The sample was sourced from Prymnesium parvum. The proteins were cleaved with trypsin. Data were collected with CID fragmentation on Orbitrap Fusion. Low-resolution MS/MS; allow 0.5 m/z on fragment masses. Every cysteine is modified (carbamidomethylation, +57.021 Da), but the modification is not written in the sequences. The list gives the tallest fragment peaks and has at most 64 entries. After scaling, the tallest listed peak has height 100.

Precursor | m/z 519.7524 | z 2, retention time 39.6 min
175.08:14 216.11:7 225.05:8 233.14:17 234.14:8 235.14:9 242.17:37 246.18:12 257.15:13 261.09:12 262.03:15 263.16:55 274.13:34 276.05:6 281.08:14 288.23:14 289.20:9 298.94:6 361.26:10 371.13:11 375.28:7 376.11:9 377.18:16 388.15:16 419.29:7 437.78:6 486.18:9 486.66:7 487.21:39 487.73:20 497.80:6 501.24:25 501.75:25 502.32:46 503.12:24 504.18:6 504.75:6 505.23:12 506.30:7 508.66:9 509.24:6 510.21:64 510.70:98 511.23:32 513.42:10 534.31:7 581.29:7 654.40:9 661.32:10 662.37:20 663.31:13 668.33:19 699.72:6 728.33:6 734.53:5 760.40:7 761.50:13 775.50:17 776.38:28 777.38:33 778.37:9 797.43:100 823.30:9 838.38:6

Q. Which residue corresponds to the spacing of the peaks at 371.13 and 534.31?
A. The gap equals 163.18 and corresponds to tyrosine (Y), which has a residue mass of 163.06.

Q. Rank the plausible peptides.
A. LQEYQMAR, high

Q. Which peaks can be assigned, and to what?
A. 175.08 (y1), 246.18 (y2), 377.18 (y3), 505.23 (y4), 668.33 (y5), 797.43 (y6), 242.17 (b2), 371.13 (b3), 534.31 (b4), 662.37 (b5), 225.05 (b2-17), 776.38 (b6-17), 510.70 (prec-18^2)

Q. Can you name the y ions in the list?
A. y1, y2, y3, y4, y5 and y6.

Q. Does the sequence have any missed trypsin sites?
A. No, none.

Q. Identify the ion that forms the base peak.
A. The peak at m/z 797.43 is y6: the last 6 residues (EYQMAR), charge 1+.

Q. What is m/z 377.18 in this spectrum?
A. It is y3 at m/z 377.18: the last 3 residues (MAR), charge 1+.